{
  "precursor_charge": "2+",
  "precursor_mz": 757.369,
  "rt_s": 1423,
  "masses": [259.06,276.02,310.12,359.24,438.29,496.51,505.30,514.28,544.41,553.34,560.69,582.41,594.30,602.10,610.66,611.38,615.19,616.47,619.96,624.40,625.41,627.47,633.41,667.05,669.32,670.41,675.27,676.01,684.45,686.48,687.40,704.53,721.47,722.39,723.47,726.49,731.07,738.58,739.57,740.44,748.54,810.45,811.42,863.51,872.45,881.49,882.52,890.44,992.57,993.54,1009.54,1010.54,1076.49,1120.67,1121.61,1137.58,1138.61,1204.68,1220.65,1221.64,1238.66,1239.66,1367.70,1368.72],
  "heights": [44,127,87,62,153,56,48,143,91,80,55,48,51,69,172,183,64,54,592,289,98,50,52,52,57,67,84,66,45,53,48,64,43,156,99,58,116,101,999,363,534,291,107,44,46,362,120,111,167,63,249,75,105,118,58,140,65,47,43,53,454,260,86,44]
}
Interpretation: FQTQQAADADKYK
Confidence in the match: confident
Calculated monoisotopic mass: 1512.7209 Da | Matched intensity: 77% | Protein: Flotillin (SAMN02745229_00320, A0A1M5QHN4) | Position in protein: 325-337 | Organism: Butyrivibrio fibrisolvens | Precursor neutral mass: 1512.723 Da | Residues whose order the peaks leave open: F1-Q2
Assignments:
259.06	b2-NH3
310.12	y2
359.24	b3-H2O
438.29	y3
505.30	b4
553.34	y4
615.19	b5-H2O
616.47	b5-NH3
619.96	y11++
624.40	y5
625.41	y5 13C
633.41	b5
686.48	b6-H2O
704.53	b6
721.47	y6-H2O
722.39	y6-NH3
739.57	y6
740.44	y6 13C
748.54	precursor-H2O++
810.45	y7
811.42	y7 13C
863.51	y8-H2O
872.45	b8-H2O
881.49	y8
882.52	y8 13C
890.44	b8
992.57	y9-NH3
993.54	y9-NH3 13C
1009.54	y9
1010.54	y9 13C
1076.49	b10
1137.58	y10
1138.61	y10 13C
1204.68	b11
1220.65	y11-H2O
1221.64	y11-NH3
1238.66	y11
1239.66	y11 13C
1367.70	b12
1368.72	b12 13C

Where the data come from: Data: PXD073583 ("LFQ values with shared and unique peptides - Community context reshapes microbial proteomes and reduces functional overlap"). Sample conditions: medium: YCFA medium. Proteolysis was carried out with trypsin. Ion dissociation was performed by CID. Expect fragment mass errors of up to 0.5 m/z.